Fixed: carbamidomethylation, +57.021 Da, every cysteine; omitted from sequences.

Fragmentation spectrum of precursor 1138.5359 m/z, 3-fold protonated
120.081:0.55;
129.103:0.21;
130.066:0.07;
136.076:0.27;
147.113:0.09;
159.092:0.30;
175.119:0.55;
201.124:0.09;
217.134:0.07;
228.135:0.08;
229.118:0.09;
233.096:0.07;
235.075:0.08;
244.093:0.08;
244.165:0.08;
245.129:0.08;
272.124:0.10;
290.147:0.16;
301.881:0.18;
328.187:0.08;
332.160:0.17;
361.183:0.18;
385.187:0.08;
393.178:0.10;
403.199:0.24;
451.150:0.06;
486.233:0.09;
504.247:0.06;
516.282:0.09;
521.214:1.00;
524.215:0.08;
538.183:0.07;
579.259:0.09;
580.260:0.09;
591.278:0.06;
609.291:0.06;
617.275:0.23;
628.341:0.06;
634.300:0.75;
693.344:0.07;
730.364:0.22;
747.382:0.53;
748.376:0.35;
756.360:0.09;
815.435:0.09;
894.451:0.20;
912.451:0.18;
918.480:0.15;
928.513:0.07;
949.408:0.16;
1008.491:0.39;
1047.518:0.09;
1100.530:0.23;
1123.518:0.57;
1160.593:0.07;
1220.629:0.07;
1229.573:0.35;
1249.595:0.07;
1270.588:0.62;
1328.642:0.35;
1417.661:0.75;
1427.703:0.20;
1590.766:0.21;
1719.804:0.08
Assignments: 120.08 F immonium, 159.09 W immonium, 175.12 y1, 201.12 internal DI-CO, 217.13 internal PF-CO, 229.12 internal DI, 233.10 b2, 235.08 internal SM[Oxidation], 245.13 internal PF, 290.15 y2, 332.16 internal PFS, 361.18 y3, 403.20 internal PFSA, 451.15 internal M[Oxidation]TSD, 516.28 internal PFSAI, 521.21 y4, 524.22 internal FFDN, 617.28 b6-H2O, 634.30 y5, 730.36 b7-H2O, 747.38 y6, 748.38 b7, 894.45 y7, 918.48 b9, 1008.49 y8, 1047.52 b10, 1123.52 y9, 1160.59 b11, 1270.59 y10, 1417.66 y11
Suggested sequence: MTPFSAIGLELWSM[Oxidation]TSDIFFDNFIICADR (prob. 99%)
Mods: oxidation on M14; Formula: C155H229N35O46S3; Theoretical neutral mass: 3412.5818 Da; From protein: Calnexin (CANX, P27824); Protein's organism: Homo sapiens

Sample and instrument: Organism: Homo sapiens. Conditions of this sample: material: saliva; clinical group: healthy; fraction: 1. Digestion of the proteins employed trypsin. Note that fragmentation was by HCD.